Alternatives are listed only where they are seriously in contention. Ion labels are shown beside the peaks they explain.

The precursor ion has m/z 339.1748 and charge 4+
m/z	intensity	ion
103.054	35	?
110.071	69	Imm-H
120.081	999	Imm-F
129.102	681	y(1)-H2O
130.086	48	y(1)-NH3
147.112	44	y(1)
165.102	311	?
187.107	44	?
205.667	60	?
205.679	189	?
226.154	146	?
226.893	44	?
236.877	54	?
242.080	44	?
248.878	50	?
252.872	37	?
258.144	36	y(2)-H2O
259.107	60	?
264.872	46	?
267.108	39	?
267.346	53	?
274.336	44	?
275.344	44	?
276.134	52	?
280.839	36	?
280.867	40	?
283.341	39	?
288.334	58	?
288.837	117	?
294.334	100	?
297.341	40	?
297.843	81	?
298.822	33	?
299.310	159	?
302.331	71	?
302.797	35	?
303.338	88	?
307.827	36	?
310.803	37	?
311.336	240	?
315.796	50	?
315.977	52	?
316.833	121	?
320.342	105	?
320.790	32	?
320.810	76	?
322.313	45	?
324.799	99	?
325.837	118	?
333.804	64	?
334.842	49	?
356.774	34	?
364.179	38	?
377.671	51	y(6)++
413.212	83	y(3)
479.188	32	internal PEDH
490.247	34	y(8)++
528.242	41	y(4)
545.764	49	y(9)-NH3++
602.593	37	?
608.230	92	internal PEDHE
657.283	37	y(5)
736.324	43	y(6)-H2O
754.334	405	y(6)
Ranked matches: {"VFQPKPEDHEK": 0.99}
Modifications: none
Elemental formula: C61H92N16O19
Monoisotopic mass: 1352.6725 Da
Precursor mass error: -1.7 ppm
Explained intensity: 44%
Backbone bonds with an ion: 6 of 10
Protein: Large ribosomal subunit protein uL30m (Mrpl30, Q9D7N6)
Residues the ladder does not order: V1-Q3, P4-K5, H9-E10

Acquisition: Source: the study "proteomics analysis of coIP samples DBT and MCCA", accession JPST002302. The material is from Mus musculus. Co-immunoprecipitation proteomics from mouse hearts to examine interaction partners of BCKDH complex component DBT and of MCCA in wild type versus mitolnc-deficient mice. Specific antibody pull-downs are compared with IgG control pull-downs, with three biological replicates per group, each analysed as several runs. Sample details: genotype: wild type; treatment: IgG control pull-down. The proteins were cleaved with trypsin. Tandem mass spectra were obtained on Q Exactive by means of HCD fragmentation.